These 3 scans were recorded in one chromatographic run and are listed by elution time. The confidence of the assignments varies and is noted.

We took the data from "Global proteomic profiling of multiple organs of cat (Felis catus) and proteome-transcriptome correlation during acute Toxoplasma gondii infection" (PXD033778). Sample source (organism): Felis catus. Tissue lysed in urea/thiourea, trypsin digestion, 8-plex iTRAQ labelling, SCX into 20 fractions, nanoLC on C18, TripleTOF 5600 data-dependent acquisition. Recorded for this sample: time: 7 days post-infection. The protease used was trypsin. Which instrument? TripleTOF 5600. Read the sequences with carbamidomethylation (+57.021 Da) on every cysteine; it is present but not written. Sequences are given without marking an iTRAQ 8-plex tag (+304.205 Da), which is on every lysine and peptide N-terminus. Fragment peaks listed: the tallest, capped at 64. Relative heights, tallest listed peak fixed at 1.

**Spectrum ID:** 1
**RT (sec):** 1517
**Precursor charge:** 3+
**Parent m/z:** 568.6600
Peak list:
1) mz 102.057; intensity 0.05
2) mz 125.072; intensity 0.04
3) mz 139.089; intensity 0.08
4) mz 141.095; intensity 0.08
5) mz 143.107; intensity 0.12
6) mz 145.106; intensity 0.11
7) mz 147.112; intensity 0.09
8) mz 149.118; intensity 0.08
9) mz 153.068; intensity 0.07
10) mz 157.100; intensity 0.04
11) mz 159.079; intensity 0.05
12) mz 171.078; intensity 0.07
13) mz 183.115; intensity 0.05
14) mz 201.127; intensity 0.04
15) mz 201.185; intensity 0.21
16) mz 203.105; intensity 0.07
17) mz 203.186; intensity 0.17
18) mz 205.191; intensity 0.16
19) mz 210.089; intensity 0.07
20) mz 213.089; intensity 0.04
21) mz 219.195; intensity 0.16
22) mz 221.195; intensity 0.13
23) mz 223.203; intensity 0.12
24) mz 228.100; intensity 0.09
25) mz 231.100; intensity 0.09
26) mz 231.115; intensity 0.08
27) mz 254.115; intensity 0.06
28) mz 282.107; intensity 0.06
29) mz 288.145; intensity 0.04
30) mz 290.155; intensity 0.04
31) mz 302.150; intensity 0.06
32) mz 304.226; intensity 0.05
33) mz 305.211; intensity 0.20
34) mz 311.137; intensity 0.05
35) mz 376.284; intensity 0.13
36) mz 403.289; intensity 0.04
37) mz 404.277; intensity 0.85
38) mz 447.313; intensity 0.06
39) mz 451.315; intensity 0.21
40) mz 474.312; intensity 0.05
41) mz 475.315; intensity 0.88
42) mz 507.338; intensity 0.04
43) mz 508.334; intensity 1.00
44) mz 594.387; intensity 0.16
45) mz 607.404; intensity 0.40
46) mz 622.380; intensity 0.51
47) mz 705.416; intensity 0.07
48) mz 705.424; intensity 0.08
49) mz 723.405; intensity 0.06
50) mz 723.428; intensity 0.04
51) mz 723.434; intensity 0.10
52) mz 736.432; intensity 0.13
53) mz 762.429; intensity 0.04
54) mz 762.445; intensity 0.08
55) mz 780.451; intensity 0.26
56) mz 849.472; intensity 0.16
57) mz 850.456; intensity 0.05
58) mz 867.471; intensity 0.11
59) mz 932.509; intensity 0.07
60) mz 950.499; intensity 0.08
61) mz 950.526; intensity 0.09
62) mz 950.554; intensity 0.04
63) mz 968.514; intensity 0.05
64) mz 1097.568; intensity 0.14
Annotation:
451.315: y1+
508.334: y2+
607.404: y3+
404.277: b1+
475.315: b2+
622.380: b3+
723.434: b4+
780.451: b5+
867.471: b6+
1097.568: b8+
705.424: b4-H2O+
762.445: b5-H2O+
849.472: b6-H2O+
950.526: b7-H2O+
376.284: a1+
594.387: a3+
305.211: tag ion
Peptide call: VAFTGSTEVGK
Certainty: confident
Monoisotopic mass: 1702.9715 Da; Error: -7.8 ppm; Residues whose order the peaks leave open: T7-E8

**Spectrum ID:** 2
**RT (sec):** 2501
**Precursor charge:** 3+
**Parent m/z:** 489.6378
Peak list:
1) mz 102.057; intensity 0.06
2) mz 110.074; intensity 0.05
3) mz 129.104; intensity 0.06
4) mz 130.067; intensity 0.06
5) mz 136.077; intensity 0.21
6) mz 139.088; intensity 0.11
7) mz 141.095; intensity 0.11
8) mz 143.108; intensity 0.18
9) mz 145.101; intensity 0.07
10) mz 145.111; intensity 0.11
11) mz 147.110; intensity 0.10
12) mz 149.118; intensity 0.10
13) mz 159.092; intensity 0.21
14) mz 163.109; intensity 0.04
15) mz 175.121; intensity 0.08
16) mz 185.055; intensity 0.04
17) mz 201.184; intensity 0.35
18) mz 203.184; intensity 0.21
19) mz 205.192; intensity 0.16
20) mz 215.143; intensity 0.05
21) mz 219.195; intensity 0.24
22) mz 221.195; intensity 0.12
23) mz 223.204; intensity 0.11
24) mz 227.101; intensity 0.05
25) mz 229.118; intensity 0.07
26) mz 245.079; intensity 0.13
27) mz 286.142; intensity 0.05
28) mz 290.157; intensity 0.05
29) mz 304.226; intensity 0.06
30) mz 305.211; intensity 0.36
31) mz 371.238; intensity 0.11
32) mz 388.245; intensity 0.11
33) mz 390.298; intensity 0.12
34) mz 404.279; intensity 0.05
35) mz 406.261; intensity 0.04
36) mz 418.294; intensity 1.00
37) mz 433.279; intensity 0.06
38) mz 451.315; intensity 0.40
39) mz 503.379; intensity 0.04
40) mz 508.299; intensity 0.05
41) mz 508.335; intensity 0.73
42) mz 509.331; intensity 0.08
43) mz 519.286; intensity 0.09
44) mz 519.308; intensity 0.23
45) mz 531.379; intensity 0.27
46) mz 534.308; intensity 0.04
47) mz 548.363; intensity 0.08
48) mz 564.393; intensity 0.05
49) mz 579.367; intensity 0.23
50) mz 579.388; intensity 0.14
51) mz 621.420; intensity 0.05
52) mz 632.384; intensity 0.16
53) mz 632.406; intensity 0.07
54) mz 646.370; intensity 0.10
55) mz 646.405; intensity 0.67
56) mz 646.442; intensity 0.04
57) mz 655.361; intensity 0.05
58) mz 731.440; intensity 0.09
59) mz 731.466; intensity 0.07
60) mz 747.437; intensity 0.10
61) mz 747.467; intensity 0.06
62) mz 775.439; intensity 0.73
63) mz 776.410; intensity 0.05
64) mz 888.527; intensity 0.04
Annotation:
451.315: y1+
508.335: y2+
579.367: y3+
418.294: b1+
531.379: b2+
646.405: b3+
775.439: b4+
888.527: b5+
390.298: a1+
503.379: a2+
229.118: int. LD
305.211: tag ion
Peptide call: LLDELAGK
Certainty: fairly confident
Monoisotopic mass: 1465.8966 Da; Error: -3.4 ppm; Residues whose order the peaks leave open: none

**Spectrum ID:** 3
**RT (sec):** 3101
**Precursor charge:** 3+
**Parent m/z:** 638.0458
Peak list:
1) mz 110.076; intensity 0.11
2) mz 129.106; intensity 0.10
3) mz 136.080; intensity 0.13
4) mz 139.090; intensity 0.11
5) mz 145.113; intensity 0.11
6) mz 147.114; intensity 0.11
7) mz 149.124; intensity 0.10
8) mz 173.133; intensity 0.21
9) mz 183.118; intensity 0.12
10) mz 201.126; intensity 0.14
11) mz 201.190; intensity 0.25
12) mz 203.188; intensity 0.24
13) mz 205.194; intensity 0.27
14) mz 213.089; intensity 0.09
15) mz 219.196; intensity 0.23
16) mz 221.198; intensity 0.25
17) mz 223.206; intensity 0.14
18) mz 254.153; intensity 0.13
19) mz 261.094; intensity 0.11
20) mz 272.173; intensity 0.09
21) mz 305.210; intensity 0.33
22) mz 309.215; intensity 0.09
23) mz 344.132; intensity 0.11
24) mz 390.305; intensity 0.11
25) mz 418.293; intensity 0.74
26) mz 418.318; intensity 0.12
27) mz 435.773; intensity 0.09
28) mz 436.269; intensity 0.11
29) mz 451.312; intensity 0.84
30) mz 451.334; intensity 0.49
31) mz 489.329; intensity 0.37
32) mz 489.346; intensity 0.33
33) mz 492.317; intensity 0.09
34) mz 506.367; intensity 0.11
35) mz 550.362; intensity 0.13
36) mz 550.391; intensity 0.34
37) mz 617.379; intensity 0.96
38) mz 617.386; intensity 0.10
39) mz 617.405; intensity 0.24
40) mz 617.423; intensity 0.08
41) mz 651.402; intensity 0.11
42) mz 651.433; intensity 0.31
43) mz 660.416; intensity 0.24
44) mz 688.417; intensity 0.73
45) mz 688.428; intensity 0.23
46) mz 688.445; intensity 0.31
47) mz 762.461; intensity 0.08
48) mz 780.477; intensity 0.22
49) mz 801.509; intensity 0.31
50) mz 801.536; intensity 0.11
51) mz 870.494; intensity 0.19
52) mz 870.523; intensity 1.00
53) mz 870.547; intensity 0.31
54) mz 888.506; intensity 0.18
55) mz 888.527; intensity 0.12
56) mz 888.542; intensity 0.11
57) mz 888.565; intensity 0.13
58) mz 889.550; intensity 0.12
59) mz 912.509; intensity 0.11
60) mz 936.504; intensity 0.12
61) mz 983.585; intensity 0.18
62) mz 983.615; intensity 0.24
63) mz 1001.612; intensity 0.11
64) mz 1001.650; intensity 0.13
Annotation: no assignments
Peptide call: no confident match